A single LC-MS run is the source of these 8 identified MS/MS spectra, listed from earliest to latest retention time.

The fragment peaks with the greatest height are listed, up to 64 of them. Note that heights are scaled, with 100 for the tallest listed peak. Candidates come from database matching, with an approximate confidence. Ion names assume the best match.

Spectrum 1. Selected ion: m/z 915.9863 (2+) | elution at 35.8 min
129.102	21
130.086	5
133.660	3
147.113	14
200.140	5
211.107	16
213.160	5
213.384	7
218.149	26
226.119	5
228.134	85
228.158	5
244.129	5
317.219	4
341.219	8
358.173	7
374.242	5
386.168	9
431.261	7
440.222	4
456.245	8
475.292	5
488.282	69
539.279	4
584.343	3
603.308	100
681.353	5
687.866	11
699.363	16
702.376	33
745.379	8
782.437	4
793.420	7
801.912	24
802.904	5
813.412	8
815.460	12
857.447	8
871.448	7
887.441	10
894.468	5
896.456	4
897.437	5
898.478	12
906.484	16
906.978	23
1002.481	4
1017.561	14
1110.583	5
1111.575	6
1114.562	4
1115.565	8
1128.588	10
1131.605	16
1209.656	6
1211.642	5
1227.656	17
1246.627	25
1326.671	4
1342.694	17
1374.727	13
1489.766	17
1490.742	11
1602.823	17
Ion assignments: {"y1+": 147.113, "y2+": 218.149, "y3+": 317.219, "y4+": 374.242, "y5+": 431.261, "y6+": 488.282, "y7+": 603.308, "y8+": 702.376, "y9+": 815.460, "y11+": 1017.561, "y12+": 1131.605, "y13+": 1246.627, "y14+": 1374.727, "y14++": 687.866, "y15+": 1489.766, "y15++": 745.379, "y16+": 1602.823, "y16++": 801.912, "b2+": 228.134, "b3+": 341.219, "b4+": 456.245, "b5+": 584.343, "b6+": 699.363, "b7+": 813.412, "b10+": 1128.588, "b11+": 1227.656, "b12+": 1342.694, "y1-H2O+": 129.102, "y1-NH3+": 130.086, "y12-NH3+": 1114.562, "y17-NH3++": 857.447, "b2-NH3+": 211.107, "b6-H2O+": 681.353, "b8-H2O+": 896.456, "b8-NH3+": 897.437, "b10-H2O+": 1110.583, "b10-NH3+": 1111.575, "b11-H2O+": 1209.656, "a2+": 200.140, "precursor-H2O++": 906.484, "precursor-NH3++": 906.978, "internal IV": 213.160, "internal DK": 244.129, "internal KDN": 358.173, "y12-NH3+ iso1": 1115.565}
Candidate peptides: {"VQIDKDNTTIVN[+0.9840]GGGVAK via the M+1 peak": 0.90}
Intensity explained: 86%

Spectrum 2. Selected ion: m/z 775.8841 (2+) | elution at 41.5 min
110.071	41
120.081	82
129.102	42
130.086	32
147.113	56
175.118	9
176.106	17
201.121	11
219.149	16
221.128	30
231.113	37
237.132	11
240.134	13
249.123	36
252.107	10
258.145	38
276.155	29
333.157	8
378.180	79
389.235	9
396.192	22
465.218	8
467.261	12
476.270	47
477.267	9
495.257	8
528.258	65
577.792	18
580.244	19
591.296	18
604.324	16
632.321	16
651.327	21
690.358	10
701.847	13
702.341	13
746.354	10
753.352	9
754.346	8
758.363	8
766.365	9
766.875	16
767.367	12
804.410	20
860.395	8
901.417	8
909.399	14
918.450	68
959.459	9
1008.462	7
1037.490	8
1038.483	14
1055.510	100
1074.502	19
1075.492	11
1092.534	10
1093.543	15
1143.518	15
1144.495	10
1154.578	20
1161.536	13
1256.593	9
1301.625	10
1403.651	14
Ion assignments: {"y1+": 147.113, "y2+": 276.155, "y3+": 389.235, "y4+": 476.270, "y5+": 591.296, "y6+": 690.358, "y7+": 804.410, "y8+": 918.450, "y9+": 1055.510, "y9++": 528.258, "y10+": 1154.578, "y10++": 577.792, "y11+": 1301.625, "y11++": 651.327, "y12++": 701.847, "b2+": 249.123, "b3+": 396.192, "b4+": 495.257, "b5+": 632.321, "b6+": 746.354, "b7+": 860.395, "b8+": 959.459, "b9+": 1074.502, "b10+": 1161.536, "b12+": 1403.651, "b12++": 702.341, "y1-H2O+": 129.102, "y1-NH3+": 130.086, "y2-H2O+": 258.145, "y8-NH3+": 901.417, "y9-H2O+": 1037.490, "y9-NH3+": 1038.483, "b2-H2O+": 231.113, "b3-H2O+": 378.180, "b10-H2O+": 1143.518, "b10-NH3+": 1144.495, "b11-H2O+": 1256.593, "a2+": 221.128, "a4+": 467.261, "a5+": 604.324, "precursor-NH3++": 766.875, "internal SL": 201.121, "internal VH": 237.132, "internal HN": 252.107, "internal VHNN": 465.218, "immonium H": 110.071, "immonium F": 120.081}
Candidate peptides: {"FTFVHNNVDSLEK via the M+1 peak": 0.99}
Intensity explained: 86%

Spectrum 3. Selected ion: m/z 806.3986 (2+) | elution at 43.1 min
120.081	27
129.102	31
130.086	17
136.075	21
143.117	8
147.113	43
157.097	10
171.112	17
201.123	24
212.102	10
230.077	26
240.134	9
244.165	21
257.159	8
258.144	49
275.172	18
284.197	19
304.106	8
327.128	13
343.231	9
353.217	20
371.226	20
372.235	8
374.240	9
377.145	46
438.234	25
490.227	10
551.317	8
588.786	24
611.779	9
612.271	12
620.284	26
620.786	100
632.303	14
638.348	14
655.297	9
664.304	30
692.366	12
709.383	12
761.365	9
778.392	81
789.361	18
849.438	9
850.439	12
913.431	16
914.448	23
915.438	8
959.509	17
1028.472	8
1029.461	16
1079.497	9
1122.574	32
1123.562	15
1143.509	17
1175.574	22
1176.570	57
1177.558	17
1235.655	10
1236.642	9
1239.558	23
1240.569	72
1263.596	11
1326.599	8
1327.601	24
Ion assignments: {"y1+": 147.113, "y2+": 275.172, "y3+": 438.234, "y4+": 551.317, "y5+": 638.348, "y6+": 709.383, "y8+": 913.431, "y9+": 1028.472, "y11+": 1239.558, "y11++": 620.284, "y12+": 1326.599, "b2+": 171.112, "b3+": 284.197, "b4+": 371.226, "y1-H2O+": 129.102, "y1-NH3+": 130.086, "y2-H2O+": 257.159, "y2-NH3+": 258.144, "y6-NH3+": 692.366, "y8-CH4SO+": 849.438, "y11-NH3++": 611.779, "y12-NH3++": 655.297, "b4-H2O+": 353.217, "a2+": 143.117, "a4+": 343.231, "internal PND": 327.128, "immonium Y": 136.075, "y11++ iso1": 620.786, "y8-CH4SO+ iso1": 850.439, "y11+ iso1": 1240.569, "y12+ iso1": 1327.601}
Candidate peptides: {"LGISPNDGM[+15.9949]ASLYQK via the M+2 peak": 0.99}
Intensity explained: 51%

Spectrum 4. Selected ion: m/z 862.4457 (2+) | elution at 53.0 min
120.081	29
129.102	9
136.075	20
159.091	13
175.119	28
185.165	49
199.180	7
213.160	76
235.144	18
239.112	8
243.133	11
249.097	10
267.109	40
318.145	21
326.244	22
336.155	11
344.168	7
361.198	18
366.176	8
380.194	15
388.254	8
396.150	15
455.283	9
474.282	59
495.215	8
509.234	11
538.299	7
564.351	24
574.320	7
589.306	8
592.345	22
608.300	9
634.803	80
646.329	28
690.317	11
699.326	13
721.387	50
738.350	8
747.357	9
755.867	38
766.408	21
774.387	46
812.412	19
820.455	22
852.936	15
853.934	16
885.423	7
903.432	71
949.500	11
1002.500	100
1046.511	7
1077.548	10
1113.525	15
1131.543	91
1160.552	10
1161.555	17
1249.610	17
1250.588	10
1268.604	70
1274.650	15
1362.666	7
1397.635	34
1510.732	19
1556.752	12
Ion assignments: {"y1+": 175.119, "y2+": 361.198, "y3+": 474.282, "y4+": 589.306, "y5+": 646.329, "y6+": 774.387, "y7+": 903.432, "y8+": 1002.500, "y9+": 1131.543, "y10+": 1268.604, "y10++": 634.803, "y11+": 1397.635, "y11++": 699.326, "y12+": 1510.732, "y12++": 755.867, "y13++": 812.412, "b2+": 213.160, "b3+": 326.244, "b4+": 455.283, "b5+": 592.345, "b6+": 721.387, "b7+": 820.455, "b8+": 949.500, "b9+": 1077.548, "b11+": 1249.610, "y2-NH3+": 344.168, "y7-H2O+": 885.423, "y9-H2O+": 1113.525, "y10-H2O+": 1250.588, "y11-H2O++": 690.317, "y12-NH3++": 747.357, "a2+": 185.165, "a5+": 564.351, "precursor-H2O++": 852.936, "internal EH-CO": 239.112, "internal LE": 243.133, "internal EH-H2O": 249.097, "internal EH": 267.109, "internal HEV": 366.176, "internal LEH": 380.194, "internal EHE": 396.150, "internal LEHE": 509.234, "immonium W": 159.091}
Candidate peptides: {"VLLEHEVEQGDIWR via the M+1 peak": 0.99}
Intensity explained: 82%

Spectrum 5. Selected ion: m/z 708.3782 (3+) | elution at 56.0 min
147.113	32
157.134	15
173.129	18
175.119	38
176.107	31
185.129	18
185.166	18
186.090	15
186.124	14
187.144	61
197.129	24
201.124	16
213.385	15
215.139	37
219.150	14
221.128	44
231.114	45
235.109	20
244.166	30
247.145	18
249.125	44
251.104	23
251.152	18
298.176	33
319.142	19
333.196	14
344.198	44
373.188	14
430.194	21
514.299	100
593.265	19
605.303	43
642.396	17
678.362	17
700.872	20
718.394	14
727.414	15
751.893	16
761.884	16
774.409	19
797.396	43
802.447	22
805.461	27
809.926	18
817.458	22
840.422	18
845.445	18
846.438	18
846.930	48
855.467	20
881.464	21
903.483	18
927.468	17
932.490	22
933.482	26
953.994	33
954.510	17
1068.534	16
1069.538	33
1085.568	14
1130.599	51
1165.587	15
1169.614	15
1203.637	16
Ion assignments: {"y1+": 175.119, "y5+": 605.303, "y6+": 718.394, "y7+": 817.458, "y8+": 932.490, "y9+": 1069.538, "y15++": 846.438, "b2+": 215.139, "b2-H2O+": 197.129, "b3-H2O+": 298.176, "a2+": 187.144}
Candidate peptides: {"ITTIVATHDVHDVLPFADR via the M+3 peak": 0.90}
Intensity explained: 21%

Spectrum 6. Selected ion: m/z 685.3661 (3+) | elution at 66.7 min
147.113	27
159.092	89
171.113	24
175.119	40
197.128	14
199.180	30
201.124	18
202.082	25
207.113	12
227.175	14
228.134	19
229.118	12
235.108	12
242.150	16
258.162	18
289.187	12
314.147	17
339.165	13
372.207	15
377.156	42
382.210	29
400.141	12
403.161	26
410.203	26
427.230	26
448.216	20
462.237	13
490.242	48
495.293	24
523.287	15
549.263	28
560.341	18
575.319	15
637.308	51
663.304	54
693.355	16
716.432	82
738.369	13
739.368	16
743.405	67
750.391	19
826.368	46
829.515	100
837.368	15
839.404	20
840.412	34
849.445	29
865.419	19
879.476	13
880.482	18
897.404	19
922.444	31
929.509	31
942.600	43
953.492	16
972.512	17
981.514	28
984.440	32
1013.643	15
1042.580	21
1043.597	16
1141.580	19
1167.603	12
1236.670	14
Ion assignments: {"y1+": 175.119, "y4+": 462.237, "y5+": 575.319, "y7+": 743.405, "y7++": 372.207, "y9+": 929.509, "y10+": 1042.580, "y12+": 1236.670}
Candidate peptides: {"NGVNSIMVGHLSVPALTADR via the M+3 peak": 0.85}
Intensity explained: 13%

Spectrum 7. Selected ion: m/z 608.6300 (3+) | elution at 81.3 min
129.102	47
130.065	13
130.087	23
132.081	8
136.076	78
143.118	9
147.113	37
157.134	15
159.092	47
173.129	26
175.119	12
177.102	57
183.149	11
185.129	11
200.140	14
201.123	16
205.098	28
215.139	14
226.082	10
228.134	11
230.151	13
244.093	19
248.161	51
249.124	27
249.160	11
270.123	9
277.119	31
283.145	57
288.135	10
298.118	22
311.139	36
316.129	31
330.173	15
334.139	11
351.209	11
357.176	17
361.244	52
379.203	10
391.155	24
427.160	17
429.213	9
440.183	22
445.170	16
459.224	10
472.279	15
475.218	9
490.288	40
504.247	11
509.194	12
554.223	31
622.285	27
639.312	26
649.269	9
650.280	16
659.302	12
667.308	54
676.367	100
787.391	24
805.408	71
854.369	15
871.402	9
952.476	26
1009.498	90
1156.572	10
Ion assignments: {"y1+": 147.113, "y2+": 248.161, "y3+": 361.244, "y4+": 490.288, "y5+": 676.367, "y6+": 805.408, "y7+": 952.476, "y8+": 1009.498, "y9+": 1156.572, "b2+": 311.139, "b3+": 440.183, "b4+": 554.223, "b5+": 667.308, "b7+": 871.402, "y1-H2O+": 129.102, "y1-NH3+": 130.087, "y2-H2O+": 230.151, "y4-H2O+": 472.279, "y5-NH3++": 330.173, "y6-H2O+": 787.391, "b5-NH3+": 650.280, "b7-NH3+": 854.369, "a2+": 283.145, "a5+": 639.312, "internal FG-CO": 177.102, "internal NL-CO": 200.140, "internal FG": 205.098, "internal LT": 215.139, "internal EN-H2O": 226.082, "internal NL": 228.134, "internal EN": 244.093, "internal FE-CO": 249.124, "internal FE": 277.119, "internal EW-CO": 288.135, "internal EW-H2O": 298.118, "internal EW": 316.129, "internal GFE": 334.139, "internal ENL": 357.176, "internal EWE-H2O": 427.160, "internal WEL": 429.213, "internal EWE": 445.170, "internal FENL": 504.247, "immonium Y": 136.076, "immonium W": 159.092}
Candidate peptides: {"YFENLFGFEWELTK via the M+1 peak": 0.99}
Intensity explained: 84%

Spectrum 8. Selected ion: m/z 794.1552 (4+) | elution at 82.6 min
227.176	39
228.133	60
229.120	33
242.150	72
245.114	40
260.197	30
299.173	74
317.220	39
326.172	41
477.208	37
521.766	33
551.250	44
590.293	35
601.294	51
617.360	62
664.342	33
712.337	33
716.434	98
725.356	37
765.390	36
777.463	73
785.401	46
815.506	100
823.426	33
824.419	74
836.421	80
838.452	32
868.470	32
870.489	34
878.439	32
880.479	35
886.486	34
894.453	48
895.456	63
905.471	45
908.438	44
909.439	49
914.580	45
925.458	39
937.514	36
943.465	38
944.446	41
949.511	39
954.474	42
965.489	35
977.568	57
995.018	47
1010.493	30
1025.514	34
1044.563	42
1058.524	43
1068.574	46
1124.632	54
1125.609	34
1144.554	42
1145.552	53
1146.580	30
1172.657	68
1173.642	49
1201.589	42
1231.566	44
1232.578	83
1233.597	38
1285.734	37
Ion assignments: {"y2+": 260.197, "y3+": 317.220, "y6+": 617.360, "y7+": 716.434, "y8+": 815.506, "y9+": 914.580, "y11+": 1172.657, "y12+": 1285.734, "b10+": 943.465, "b8-H2O+": 712.337}
Candidate peptides: {"QTVGAGDTVNVAMQEDAQALEEVVVTAQGIK via the M+2 peak": 0.85}
Intensity explained: 19%

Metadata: Taxonomy: Maribacter sp. MAR_2009_72. The sample: strain: MAR_2009_72 (DSM 29384); material: cells; medium: HaHa_100V with 0.3 g/L casamino acids; treatment: galactose; dose: 2 g/L; time: harvest at OD600 0.25. Enzymatic digestion was performed using trypsin. Spectra were recorded on Q Exactive HF using HCD fragmentation.